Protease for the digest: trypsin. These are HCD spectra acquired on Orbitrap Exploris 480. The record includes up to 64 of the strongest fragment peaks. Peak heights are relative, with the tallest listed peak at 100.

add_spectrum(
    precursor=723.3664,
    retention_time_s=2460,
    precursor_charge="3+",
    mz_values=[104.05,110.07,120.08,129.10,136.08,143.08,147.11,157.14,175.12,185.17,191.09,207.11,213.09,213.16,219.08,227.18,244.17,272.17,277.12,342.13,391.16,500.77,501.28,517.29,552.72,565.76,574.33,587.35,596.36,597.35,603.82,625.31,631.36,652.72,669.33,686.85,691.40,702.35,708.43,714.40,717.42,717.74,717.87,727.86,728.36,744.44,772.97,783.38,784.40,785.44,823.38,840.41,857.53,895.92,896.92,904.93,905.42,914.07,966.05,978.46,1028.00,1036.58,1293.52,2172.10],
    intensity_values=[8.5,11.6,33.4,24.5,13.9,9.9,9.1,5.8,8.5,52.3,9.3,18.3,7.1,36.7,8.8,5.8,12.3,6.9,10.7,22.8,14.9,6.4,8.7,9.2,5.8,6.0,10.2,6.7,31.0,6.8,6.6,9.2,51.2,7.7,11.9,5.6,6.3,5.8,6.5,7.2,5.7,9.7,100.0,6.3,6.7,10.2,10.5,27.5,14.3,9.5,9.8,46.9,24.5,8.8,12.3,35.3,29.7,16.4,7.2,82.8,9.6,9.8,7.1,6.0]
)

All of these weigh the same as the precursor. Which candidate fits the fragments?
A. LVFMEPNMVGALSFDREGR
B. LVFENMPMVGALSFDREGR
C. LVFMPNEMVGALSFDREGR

Best fit: B

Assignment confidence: high, 90%
Labelled peaks:
| m/z | ion |
|---|---|
| 175.12 | y1 +R |
| 517.29 | y4 +REG |
| 603.82 | y11 2+ |
| 669.33 | y12 2+ +M |
| 717.87 | y13 2+ +P |
| 783.38 | y14 2+ +M |
| 840.41 | y15 2+ +N |
| 904.93 | y16 2+ +E |
| 978.46 | y17 2+ +F |
| 1028.00 | y18 2+ +V |
| 213.16 | b2 +LV |
| 895.92 | y16-H2O 2+ |
| 185.17 | a2 |
| 277.12 | internal FE |
| 391.16 | internal FEN |
| 104.05 | imm M |
| 120.08 | imm F |